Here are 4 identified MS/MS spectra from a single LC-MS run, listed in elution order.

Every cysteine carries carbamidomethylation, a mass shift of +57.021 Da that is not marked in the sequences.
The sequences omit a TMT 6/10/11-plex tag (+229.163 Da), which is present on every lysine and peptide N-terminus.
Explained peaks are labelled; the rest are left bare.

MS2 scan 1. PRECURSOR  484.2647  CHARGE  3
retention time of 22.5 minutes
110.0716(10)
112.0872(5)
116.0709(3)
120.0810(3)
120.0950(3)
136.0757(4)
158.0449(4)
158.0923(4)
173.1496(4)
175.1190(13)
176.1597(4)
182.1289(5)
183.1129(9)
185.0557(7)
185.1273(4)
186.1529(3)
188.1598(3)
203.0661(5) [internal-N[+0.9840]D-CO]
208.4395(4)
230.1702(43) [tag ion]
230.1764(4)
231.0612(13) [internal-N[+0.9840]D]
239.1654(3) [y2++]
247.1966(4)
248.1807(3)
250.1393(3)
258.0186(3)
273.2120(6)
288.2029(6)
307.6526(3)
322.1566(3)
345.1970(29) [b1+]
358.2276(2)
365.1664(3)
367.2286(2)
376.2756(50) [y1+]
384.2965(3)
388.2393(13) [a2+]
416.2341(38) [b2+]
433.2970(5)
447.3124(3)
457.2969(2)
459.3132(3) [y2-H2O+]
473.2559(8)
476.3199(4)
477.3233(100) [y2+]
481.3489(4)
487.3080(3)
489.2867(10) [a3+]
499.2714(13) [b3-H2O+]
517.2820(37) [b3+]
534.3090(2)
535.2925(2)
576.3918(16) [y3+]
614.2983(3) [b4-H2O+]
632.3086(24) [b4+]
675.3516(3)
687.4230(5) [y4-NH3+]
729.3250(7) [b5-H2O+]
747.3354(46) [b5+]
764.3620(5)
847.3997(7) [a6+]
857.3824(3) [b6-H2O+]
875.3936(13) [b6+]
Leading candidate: DATN[+0.9840]DQVTK
Conf.: 0.99
Mass error: +0.4 ppm

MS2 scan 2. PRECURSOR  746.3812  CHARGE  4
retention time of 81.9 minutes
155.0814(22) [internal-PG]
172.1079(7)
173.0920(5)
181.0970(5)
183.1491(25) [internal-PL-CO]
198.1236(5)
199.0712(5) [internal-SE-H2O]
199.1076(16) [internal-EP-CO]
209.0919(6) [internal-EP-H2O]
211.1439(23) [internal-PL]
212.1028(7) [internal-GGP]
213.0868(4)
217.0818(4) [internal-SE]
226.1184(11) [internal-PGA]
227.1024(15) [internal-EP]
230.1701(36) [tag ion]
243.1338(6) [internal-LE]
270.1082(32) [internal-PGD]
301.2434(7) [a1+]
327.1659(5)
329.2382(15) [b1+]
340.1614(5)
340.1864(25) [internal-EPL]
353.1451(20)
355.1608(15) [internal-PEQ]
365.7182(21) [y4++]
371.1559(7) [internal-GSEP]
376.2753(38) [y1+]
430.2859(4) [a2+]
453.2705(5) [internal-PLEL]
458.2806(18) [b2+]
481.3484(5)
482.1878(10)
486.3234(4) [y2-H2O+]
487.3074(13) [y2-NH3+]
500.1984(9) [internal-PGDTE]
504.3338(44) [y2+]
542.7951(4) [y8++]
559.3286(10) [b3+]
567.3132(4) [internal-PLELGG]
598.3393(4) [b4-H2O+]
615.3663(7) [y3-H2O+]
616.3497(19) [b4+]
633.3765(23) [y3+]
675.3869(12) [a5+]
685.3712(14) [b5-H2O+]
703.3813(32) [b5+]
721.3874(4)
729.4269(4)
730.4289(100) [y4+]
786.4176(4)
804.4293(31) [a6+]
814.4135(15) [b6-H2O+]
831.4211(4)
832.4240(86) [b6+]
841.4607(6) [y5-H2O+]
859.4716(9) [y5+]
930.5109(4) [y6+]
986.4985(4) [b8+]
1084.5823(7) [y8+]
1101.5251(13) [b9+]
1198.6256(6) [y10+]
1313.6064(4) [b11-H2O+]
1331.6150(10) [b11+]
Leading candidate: VETGSEPGDTEPLELGGPGAEPEQK with an M+1 precursor
Conf.: 0.99

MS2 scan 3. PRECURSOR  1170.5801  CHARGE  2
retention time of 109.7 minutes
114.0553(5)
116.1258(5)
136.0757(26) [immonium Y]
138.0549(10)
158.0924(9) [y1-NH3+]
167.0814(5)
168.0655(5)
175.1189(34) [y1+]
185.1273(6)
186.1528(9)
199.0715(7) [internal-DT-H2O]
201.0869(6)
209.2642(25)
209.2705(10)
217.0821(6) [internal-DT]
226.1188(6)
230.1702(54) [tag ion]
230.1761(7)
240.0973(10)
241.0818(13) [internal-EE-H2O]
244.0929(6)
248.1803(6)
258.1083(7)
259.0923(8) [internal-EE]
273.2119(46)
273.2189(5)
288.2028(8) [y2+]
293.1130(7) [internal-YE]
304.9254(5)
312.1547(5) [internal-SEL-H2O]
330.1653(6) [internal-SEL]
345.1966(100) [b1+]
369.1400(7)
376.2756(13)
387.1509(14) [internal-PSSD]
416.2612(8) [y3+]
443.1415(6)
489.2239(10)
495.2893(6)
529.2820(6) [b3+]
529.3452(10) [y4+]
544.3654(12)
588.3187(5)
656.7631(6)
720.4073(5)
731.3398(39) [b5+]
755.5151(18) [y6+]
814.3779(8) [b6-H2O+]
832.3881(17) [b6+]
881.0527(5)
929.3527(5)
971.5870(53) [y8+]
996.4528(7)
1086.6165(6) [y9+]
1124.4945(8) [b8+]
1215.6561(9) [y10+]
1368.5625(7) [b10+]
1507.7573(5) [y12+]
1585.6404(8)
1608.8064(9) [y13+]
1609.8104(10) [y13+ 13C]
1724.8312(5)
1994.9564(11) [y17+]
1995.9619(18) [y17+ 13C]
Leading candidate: DPSSDTYEEDSELLLQIR with an M+1 precursor
Conf.: 0.99

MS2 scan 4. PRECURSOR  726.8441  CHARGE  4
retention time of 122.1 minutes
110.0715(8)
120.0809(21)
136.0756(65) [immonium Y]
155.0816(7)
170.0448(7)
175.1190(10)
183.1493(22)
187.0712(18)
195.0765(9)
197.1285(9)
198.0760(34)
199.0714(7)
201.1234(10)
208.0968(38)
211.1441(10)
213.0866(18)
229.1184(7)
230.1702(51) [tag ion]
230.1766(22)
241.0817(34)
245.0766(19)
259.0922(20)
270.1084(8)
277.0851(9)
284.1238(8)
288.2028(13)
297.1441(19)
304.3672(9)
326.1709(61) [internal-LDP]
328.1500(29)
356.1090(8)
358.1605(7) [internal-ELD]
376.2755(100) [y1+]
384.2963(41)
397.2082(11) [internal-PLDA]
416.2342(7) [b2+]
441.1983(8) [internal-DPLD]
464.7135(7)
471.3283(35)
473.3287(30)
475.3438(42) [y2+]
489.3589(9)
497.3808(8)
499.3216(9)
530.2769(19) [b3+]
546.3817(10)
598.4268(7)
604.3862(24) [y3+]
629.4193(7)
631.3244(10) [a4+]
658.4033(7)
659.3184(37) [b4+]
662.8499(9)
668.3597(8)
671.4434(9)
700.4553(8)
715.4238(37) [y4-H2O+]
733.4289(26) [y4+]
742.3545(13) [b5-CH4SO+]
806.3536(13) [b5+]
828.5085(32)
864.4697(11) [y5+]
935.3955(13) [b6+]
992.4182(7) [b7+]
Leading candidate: EGNEM[+15.9949]EGEELDPLDAYMEEVK with an M+3 precursor
Conf.: 0.99

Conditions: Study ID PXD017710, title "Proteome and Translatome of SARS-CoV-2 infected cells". Derived from Homo sapiens. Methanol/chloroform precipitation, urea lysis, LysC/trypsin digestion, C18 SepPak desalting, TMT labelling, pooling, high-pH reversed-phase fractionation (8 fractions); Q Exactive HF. The sample: run type: fraction series; material: cells; fraction: 1. Protease used: trypsin. Setup: Q Exactive HF, HCD.